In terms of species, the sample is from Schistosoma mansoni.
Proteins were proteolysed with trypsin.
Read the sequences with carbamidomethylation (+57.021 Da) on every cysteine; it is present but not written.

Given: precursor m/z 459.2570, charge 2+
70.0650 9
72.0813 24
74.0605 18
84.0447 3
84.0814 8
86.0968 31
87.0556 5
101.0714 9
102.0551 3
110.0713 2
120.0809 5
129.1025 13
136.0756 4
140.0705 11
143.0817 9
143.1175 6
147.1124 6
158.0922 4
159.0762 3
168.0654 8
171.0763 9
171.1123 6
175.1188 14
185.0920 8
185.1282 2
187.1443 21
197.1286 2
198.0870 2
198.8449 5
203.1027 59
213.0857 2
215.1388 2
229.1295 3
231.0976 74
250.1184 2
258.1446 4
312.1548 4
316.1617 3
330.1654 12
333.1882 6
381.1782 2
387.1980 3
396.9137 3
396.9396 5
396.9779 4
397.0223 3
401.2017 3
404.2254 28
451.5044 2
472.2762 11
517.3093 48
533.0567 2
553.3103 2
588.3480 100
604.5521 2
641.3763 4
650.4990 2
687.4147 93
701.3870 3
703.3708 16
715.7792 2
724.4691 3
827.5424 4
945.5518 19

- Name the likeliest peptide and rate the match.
  TEVALASAR
Confidence: 99%

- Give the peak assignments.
  V immonium 72.0813; a1 74.0605; E-H2O immonium 84.0447; L/I immonium 86.0968; E immonium 102.0551; VA-CO internal 143.1175; y1-NH3 158.0922; AS internal 159.0762; VA internal 171.1123; y1 175.1188; AL internal 185.1282; a2 203.1027; b2-H2O 213.0857; y2-NH3 229.1295; b2 231.0976; b3-H2O 312.1548; y3-NH3 316.1617; b3 330.1654; y3 333.1882; y4-NH3 387.1980; b4 401.2017; y4 404.2254; y5 517.3093; y6 588.3480; y7 687.4147

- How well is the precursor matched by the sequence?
  m/z calculated: 459.2562. Resulting error: +1.8 ppm.

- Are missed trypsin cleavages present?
  Missed cleavages: none.

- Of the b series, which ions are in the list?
  b2, b3 and b4.